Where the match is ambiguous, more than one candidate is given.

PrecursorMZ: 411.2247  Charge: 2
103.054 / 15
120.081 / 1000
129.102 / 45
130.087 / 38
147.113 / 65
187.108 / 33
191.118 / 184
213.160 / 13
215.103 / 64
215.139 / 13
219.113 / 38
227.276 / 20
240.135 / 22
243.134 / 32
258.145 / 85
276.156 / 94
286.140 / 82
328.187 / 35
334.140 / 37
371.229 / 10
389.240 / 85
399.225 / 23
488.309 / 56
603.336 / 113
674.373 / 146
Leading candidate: FADVLEK
Probability correct: 99%
Modified residues: none | Formula: C38H60N8O12 | Calculated mass: 820.4331 Da | Mass error: +2.2 ppm | Share of listed intensity explained: 98% | Observed mass: 820.435 Da | Order not shown by the fragments: none
Labelled peaks: immonium F (120.081); y1-H2O (129.102); y1-NH3 (130.087); y1 (147.113); DV-CO internal (187.108); a2 (191.118); VL internal (213.160); DV internal (215.103); LE-CO internal (215.139); b2 (219.113); LE internal (243.134); y2-H2O (258.145); y2 (276.156); ADV internal (286.140); DVL internal (328.187); b3 (334.140); y3-H2O (371.229); y3 (389.240); ADVL internal (399.225); y4 (488.309); y5 (603.336); y6 (674.373)

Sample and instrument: The proteins had been digested by trypsin. Fragmentation by HCD.